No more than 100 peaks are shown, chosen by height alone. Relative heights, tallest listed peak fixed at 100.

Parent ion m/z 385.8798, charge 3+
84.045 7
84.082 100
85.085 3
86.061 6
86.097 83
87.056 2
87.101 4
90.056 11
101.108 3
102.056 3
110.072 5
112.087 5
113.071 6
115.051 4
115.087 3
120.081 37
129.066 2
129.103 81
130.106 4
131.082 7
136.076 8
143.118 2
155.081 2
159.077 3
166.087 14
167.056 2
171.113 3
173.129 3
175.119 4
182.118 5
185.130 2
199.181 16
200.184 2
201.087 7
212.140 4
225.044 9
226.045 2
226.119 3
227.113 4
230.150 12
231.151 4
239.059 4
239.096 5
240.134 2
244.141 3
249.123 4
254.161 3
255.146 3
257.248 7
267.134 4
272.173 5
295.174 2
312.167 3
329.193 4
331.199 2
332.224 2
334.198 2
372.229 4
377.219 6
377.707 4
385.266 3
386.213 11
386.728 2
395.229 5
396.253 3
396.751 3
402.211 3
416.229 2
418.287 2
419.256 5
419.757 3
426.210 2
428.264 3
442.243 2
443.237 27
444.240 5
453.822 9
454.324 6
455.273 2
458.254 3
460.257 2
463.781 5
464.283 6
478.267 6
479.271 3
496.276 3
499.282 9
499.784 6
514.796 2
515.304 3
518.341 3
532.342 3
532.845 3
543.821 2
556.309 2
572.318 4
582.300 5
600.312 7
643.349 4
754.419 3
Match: GTSRPTIGGGPR (0.99)
Modifications: none; Chemical formula: C47H82N18O16; Calculated monoisotopic mass: 1154.6156 Da; Precursor error: +1.7 ppm; Organism: Nitrospira moscoviensis; Residues the ladder does not order: G1-T2, S3-R4, P5-T6
Assigned peaks: y1+ (175.12) | y2+ (272.17) | y3+ (329.19) | y5+ (443.24) | y8+ (754.42) | y10++ (499.28) | b2+ (159.08) | b4+ (402.21) | b6+ (600.31) | y2-H2O+ (254.16) | y2-NH3+ (255.15) | y3-NH3+ (312.17) | y5-NH3+ (426.21) | b6-H2O+ (582.30) | a2+ (131.08) | a6+ (572.32) | int. TSRP (442.24) | imm(L/I) (86.10) | imm(R-NH3) (112.09) | imm(L/I) iso1 (87.10) | y5+ iso1 (444.24) | y10++ iso1 (499.78)

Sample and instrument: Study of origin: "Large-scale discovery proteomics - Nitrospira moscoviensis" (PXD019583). Sample source (organism): Nitrospira moscoviensis. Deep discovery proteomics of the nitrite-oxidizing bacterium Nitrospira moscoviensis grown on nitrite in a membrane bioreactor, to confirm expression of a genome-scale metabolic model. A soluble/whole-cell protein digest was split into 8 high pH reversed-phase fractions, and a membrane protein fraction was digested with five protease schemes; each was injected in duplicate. Conditions of this sample: strain: M-1; genome: NZ_CP011801.1; material: cells; medium: NOB mineral salts medium with nitrite; setting: membrane bioreactor, steady state; extract: membrane protein fraction (DDM solubilised). Digested with chymotrypsin. Data acquired on Q Exactive.